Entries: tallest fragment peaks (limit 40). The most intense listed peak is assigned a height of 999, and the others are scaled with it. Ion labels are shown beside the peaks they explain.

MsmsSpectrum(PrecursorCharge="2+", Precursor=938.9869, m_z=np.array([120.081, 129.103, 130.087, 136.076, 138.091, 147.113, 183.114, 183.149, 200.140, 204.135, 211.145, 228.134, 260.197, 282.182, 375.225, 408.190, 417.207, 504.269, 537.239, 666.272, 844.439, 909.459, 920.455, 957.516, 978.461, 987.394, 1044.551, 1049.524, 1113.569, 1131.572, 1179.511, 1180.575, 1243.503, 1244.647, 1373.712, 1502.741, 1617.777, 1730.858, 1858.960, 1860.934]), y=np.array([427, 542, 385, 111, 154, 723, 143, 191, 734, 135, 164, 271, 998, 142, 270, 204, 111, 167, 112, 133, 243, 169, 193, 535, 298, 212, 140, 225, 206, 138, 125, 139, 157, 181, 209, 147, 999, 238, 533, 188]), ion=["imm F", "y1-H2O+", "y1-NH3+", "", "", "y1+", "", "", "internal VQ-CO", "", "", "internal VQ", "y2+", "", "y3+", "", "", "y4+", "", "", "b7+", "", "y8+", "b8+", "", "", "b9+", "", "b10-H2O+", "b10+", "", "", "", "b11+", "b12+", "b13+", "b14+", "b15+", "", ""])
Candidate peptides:
1. RPSEVQFISSLEEDLK (0.99)
Calculated mass: 1875.9578 Da; Precursor error: +0.8 ppm; Backbone bonds with an ion: 9 of 15; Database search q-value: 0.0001; Protein: CCA-adding enzyme (cca, P42977); Protein positions: 94-109; Stretches of unproven order: R1-F7

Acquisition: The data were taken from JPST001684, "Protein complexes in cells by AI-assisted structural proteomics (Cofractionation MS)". Source organism: Bacillus subtilis subsp. subtilis str. 168. Sample details: strain: 168. Protein cleavage by trypsin. The instrument was Q Exactive.